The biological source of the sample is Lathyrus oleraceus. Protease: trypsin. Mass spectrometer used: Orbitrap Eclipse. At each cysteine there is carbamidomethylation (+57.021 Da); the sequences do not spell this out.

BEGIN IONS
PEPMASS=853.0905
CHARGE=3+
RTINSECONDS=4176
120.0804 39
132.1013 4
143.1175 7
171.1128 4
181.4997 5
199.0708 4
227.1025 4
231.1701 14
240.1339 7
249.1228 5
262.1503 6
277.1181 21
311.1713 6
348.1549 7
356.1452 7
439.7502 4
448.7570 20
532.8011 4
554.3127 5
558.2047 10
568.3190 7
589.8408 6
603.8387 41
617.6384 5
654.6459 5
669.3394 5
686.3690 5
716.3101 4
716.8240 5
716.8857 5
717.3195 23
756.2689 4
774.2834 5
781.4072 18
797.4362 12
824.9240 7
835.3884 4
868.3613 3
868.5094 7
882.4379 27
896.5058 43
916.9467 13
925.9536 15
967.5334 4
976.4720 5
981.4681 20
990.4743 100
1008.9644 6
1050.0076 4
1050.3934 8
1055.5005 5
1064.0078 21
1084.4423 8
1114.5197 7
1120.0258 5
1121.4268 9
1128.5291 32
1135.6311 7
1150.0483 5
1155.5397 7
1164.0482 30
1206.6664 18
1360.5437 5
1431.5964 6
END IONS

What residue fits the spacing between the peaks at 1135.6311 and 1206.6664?
Difference 71.0353, in line with alanine (A) (residue mass 71.0371).

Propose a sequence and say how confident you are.
LRGNNNKVPAAAPEESDSEFEAVI
Posterior probability: 0.99

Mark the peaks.
120.0804 is immonium F | 132.1013 is y1+ | 143.1175 is internal AV-CO | 171.1128 is internal AV | 227.1025 is internal PE | 231.1701 is y2+ | 240.1339 is internal PAA | 249.1228 is internal EF-CO | 277.1181 is internal EF | 311.1713 is internal PAAA | 348.1549 is internal FEA | 356.1452 is internal PEE | 439.7502 is b8-H2O++ | 448.7570 is b8++ | 532.8011 is b10++ | 558.2047 is internal PEESD | 568.3190 is b11++ | 603.8387 is b12++ | 669.3394 is b6+ | 716.8857 is b14++ | 781.4072 is b15++ | 797.4362 is b7+ | 824.9240 is b16++ | 868.5094 is a8+ | 882.4379 is b17++ | 896.5058 is b8+ | 916.9467 is b18-H2O++ | 925.9536 is b18++ | 981.4681 is b19-H2O++ | 990.4743 is b19++ | 1050.0076 is y20-H2O++ | 1055.5005 is b20-NH3++ | 1064.0078 is b20++ | 1120.0258 is b21-NH3++ | 1128.5291 is b21++ | 1135.6311 is b11+ | 1155.5397 is b22-NH3++ | 1164.0482 is b22++ | 1206.6664 is b12+

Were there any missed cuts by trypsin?
2 missed, following R2 and K7.

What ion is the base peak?
What appears at m/z 990.4743 is b19++, namely the first 19 residues (LRGNNNKVPAAAPEESDSE), charge 2+.

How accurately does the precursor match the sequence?
Theoretical m/z = 853.0891, thus error = +1.6 ppm.

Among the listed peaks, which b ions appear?
b6, b7, b8, b10, b11, b12, b14, b15, b16, b17, b18, b19, b20, b21 and b22.